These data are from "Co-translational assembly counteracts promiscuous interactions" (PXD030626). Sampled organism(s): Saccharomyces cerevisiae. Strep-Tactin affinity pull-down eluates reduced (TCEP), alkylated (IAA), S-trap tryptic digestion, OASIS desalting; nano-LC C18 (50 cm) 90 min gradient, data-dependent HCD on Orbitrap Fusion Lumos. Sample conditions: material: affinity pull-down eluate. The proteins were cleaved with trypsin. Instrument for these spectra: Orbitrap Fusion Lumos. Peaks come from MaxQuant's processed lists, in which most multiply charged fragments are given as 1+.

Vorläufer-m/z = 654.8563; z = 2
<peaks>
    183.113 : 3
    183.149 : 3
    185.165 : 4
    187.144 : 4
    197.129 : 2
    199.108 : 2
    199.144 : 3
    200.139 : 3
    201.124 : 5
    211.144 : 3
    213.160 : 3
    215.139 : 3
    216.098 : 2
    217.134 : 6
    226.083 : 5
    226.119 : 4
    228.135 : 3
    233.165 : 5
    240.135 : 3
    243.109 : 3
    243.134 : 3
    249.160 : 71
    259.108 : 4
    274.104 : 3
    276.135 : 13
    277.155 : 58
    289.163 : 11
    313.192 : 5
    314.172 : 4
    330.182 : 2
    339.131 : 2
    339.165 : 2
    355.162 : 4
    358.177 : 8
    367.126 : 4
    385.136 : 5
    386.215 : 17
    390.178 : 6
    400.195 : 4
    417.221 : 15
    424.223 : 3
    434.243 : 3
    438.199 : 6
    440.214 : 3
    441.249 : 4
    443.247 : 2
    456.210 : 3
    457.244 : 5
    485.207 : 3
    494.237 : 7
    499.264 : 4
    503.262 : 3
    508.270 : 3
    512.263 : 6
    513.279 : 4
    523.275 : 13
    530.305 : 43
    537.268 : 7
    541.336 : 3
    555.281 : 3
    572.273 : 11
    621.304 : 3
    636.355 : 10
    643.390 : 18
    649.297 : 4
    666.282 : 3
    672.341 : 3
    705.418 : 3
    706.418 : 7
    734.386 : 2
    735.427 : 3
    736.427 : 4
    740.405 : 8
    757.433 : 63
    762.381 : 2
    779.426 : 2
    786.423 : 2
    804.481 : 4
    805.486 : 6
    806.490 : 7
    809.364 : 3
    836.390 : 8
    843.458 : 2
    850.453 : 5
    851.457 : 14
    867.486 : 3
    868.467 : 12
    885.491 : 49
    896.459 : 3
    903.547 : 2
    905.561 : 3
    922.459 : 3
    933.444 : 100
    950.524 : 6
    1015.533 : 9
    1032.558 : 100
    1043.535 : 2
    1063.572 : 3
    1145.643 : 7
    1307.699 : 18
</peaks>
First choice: YLFQNILQNR
Reliability: almost certain
Modified residues: none | Elemental formula: C60H93N17O16 | Calculated monoisotopic mass: 1307.6986 Da | Protein match: Conserved oligomeric Golgi complex subunit 4 (COG4, Q06096) | Protein's organism: Saccharomyces cerevisiae | Measured neutral mass: 1307.698 Da
Peak annotations:
| m/z | ion |
|---|---|
| 200.139 | internal NI-CO |
| 228.135 | internal NI |
| 243.109 | internal QN |
| 249.160 | a2 |
| 276.135 | internal FQ |
| 277.155 | b2 |
| 289.163 | y2 |
| 390.178 | internal FQN |
| 400.195 | y3-NH3 |
| 417.221 | y3 |
| 424.223 | b3 |
| 443.247 | y7++ |
| 503.262 | internal LFQN |
| 508.270 | y8-NH3++ |
| 513.279 | y4-NH3 |
| 530.305 | y4 |
| 643.390 | y5 |
| 649.297 | b5-NH3 |
| 740.405 | y6-NH3 |
| 757.433 | y6 |
| 762.381 | b6-NH3 |
| 868.467 | y7-NH3 |
| 885.491 | y7 |
| 1015.533 | y8-NH3 |
| 1032.558 | y8 |
| 1145.643 | y9 |